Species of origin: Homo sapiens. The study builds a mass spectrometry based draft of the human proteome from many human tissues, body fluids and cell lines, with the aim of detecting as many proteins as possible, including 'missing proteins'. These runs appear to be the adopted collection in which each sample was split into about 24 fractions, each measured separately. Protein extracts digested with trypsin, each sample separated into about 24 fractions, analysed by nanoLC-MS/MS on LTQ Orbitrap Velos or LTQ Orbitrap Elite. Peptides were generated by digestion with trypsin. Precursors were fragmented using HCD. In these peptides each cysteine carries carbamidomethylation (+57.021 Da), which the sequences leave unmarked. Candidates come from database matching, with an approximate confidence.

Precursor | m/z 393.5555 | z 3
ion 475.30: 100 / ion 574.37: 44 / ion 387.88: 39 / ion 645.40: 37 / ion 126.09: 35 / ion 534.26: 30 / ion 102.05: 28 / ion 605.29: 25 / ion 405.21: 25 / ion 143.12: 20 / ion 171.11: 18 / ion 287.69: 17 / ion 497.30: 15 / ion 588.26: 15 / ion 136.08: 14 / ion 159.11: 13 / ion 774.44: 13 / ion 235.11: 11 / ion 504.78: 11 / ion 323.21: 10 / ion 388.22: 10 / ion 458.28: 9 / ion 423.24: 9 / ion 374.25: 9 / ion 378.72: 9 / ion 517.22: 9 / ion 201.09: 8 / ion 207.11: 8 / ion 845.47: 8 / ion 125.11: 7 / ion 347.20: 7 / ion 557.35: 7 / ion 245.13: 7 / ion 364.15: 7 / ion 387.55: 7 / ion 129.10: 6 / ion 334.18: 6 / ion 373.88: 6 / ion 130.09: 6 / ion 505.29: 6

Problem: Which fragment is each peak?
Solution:
  374.25 y3+
  475.30 y4+
  574.37 y5+
  287.69 y5++
  645.40 y6+
  323.21 y6++
  774.44 y7+
  845.47 y8+
  423.24 y8++
  504.78 y9++
  171.11 b1+
  334.18 b2+
  405.21 b3+
  534.26 b4+
  605.29 b5+
  129.10 y1-H2O+
  130.09 y1-NH3+
  458.28 y4-NH3+
  378.72 y7-H2O++
  588.26 b5-NH3+
  143.12 a1+
  387.55 precursor-H2O+++
  387.88 precursor-NH3+++
  201.09 internal AE
  207.11 internal YA-CO
  235.11 internal YA
  364.15 internal YAE
  102.05 imm(E)
  136.08 imm(Y)

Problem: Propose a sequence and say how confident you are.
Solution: {"(+42.01)-KYAEAVTRAK": "99%"}

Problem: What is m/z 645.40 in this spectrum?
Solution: The peak at m/z 645.40 comes from y6+, that is, the last 6 residues (AVTRAK), charge 1+.